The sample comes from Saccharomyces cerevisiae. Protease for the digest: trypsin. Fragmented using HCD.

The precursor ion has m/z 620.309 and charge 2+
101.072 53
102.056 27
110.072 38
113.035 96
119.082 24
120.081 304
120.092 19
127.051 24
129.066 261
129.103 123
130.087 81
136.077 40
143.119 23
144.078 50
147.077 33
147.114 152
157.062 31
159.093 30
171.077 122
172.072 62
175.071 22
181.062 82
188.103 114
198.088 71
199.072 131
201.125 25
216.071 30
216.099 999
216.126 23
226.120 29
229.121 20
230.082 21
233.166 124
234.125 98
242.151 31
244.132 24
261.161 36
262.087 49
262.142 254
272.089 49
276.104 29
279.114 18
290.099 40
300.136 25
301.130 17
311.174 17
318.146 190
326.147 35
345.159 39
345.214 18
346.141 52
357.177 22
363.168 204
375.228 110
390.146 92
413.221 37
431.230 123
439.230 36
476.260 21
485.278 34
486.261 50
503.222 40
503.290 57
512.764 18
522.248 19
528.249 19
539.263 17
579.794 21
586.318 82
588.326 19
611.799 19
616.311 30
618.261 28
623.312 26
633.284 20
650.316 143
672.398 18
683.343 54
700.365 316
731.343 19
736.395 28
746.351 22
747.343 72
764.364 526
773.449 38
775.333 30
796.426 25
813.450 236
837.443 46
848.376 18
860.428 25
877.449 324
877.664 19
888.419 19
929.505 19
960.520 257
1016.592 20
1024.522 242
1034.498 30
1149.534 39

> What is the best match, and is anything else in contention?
{"TNFLNM[Oxidation]QIDK": "99%"}

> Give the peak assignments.
147.114 y1 | 262.142 y2 | 375.228 y3 | 503.290 y4 | 650.316 y5 | 764.364 y6 | 877.449 y7 | 439.230 y7(2+) | 1024.522 y8 | 512.764 y8(2+) | 216.099 b2 | 363.168 b3 | 476.260 b4 | 129.103 y1-18 | 130.087 y1-17 | 244.132 y2-18 | 485.278 y4-18 | 486.261 y4-17 | 700.365 y6-64 | 746.351 y6-18 | 747.343 y6-17 | 813.450 y7-64 | 860.428 y7-17 | 960.520 y8-64 | 198.088 b2-18 | 199.072 b2-17 | 345.159 b3-18 | 346.141 b3-17 | 848.376 b7-17 | 188.103 a2 | 611.799 p-17(2+) | 201.125 internal ID-28 | 229.121 internal ID | 233.166 internal FL-28 | 242.151 internal QI | 261.161 internal FL | 262.087 internal NM[Oxidation] | 276.104 internal M[Oxidation]Q | 357.177 internal QID | 390.146 internal NM[Oxidation]Q | 101.072 imm. Q | 120.081 imm. F
Likely also present: SSDLTIM[Oxidation]TLDK, 2+, precursor 620.31. Ions: 175.071 b2 | 290.099 b3 | 623.312 y5 | 736.395 y6 | 837.443 y7